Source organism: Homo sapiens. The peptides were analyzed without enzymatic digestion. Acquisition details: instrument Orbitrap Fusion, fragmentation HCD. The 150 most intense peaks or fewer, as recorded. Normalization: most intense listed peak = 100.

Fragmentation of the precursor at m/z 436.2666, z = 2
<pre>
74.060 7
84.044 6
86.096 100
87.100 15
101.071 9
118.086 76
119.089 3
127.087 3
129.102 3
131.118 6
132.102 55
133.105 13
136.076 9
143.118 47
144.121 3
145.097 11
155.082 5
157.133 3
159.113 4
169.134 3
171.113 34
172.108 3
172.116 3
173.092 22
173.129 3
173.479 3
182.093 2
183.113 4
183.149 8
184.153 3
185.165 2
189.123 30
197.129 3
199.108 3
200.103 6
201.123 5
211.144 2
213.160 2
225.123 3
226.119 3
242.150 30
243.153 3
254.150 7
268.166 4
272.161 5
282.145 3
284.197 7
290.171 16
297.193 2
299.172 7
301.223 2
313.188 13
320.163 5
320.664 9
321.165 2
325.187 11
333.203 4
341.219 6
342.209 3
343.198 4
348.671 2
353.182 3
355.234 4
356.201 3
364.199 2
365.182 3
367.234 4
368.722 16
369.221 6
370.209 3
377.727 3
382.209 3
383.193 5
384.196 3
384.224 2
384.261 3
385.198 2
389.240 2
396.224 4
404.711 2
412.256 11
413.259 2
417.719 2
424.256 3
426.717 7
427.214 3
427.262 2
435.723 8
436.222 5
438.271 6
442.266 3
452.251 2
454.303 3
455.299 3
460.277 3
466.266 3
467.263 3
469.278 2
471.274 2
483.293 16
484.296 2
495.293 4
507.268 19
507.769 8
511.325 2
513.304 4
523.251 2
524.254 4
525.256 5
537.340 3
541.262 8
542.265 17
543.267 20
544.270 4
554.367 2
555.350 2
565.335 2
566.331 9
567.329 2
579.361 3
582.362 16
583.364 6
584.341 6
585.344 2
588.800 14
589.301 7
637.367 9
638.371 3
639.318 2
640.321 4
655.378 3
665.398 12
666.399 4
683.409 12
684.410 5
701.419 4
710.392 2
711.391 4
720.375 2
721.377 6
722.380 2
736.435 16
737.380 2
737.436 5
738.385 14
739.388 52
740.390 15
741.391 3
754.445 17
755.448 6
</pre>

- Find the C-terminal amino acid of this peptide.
  The residue is valine (V).

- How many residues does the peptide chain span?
  It has 9 residues.

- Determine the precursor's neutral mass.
  (m/z − 1.00728) × 2 = 870.519 Da.

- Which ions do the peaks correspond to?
  118.086 is y1 | 189.123 is y2 | 290.171 is y3 | 389.240 is y4 | 460.277 is y5 | 701.419 is y7 | 171.113 is b2 | 284.197 is b3 | 412.256 is b4 | 483.293 is b5 | 582.362 is b6 | 683.409 is b7 | 754.445 is b8 | 272.161 is y3-H2O | 442.266 is y5-H2O | 466.266 is b5-NH3 | 565.335 is b6-NH3 | 665.398 is b7-H2O | 736.435 is b8-H2O | 143.118 is a2 | 384.261 is a4 | 455.299 is a5 | 554.367 is a6 | 427.262 is precursor-H2O²⁺ | 145.097 is int TA-CO | 155.082 is int TA-H2O | 172.108 is int QA-CO | 173.092 is int TA | 173.129 is int VT-CO | 183.113 is int VT-H2O | 185.165 is int VL-CO | 200.103 is int QA | 201.123 is int VT | 213.160 is int VL | 242.150 is int LQ | 299.172 is int QAV | 313.188 is int LQA | 341.219 is int VLQ | 343.198 is int AVTA | 74.060 is immonium T | 84.044 is immonium Q-NH3 | 86.096 is immonium L/I | 101.071 is immonium Q | 87.100 is immonium L/I+i | 119.089 is y1+i | 144.121 is a2+i | 172.116 is b2+i | 243.153 is int LQ+i | 413.259 is b4+i | 484.296 is b5+i | 583.364 is b6+i | 666.399 is b7-H2O+i | 684.410 is b7+i | 737.436 is b8-H2O+i | 755.448 is b8+i

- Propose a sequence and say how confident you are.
  AVLQAVTAV
Est. probability: 99%
Not ruled out: none close

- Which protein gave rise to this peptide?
  Polypyrimidine tract-binding protein 2 (PTBP2, Q9UKA9), residues 148 to 156.

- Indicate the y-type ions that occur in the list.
  y1, y2, y3, y4, y5 and y7.